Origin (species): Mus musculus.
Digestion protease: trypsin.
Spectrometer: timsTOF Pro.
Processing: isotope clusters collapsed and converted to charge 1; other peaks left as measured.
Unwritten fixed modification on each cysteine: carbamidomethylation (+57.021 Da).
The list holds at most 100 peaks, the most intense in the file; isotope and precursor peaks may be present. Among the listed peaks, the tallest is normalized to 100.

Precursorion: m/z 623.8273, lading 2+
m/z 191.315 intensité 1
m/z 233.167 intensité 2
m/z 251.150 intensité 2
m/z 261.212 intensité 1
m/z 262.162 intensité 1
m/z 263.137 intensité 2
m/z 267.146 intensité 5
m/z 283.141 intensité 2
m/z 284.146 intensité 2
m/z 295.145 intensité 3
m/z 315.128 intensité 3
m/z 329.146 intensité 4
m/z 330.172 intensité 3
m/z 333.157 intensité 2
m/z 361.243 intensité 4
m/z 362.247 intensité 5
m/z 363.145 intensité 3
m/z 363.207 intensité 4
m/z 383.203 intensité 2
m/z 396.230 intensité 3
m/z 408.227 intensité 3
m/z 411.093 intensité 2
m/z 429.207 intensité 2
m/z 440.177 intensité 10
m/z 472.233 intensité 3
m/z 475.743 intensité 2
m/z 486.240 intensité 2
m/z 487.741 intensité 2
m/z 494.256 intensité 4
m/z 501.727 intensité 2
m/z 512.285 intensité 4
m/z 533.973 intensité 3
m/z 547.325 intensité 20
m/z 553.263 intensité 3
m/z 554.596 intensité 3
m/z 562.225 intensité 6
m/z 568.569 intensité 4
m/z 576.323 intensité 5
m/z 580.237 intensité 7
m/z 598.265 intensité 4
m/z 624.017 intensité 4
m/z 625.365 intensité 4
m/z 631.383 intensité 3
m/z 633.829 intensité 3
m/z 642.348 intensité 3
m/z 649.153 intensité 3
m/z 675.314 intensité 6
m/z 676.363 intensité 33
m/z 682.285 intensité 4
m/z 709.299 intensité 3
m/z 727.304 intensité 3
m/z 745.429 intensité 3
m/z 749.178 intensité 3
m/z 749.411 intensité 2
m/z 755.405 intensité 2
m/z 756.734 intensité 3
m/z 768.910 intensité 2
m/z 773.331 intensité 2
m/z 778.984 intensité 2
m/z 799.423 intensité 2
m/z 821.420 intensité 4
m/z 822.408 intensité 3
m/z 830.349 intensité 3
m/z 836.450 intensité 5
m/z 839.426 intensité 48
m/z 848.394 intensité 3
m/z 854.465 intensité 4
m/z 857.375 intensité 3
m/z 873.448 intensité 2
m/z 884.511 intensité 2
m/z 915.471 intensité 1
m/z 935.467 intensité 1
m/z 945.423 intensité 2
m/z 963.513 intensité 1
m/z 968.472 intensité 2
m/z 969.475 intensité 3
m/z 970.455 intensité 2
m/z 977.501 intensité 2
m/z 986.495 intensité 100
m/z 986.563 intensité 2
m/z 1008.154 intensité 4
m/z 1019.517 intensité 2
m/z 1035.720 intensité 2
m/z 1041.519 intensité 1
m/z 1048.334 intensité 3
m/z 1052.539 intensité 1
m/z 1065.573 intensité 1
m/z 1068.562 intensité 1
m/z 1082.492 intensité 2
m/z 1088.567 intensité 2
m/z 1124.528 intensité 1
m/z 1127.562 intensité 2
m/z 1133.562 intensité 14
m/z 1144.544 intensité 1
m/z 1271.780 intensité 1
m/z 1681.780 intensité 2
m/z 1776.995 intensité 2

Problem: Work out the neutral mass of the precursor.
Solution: With 1.00728 as the proton mass, (m/z − 1.00728) × 2 = 1245.640 Da.

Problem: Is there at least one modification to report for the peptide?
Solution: Negative.

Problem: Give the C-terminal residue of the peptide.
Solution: Lysine, i.e. K.

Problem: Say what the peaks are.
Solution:
267.146: internal FF-CO
295.145: internal FF
330.172: y5-NH3++
361.243: y3
408.227: b3
440.177: internal FYE
547.325: y4
580.237: internal YEWT
676.363: y5
821.420: y6-H2O
822.408: y6-NH3
839.426: y6
969.475: y7-NH3
986.495: y7
1133.562: y8

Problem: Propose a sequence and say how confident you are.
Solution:
* IFFYEWTIK | 99%

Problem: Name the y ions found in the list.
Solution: y3, y4, y5, y6, y7 and y8.

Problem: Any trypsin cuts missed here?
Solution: No missed sites.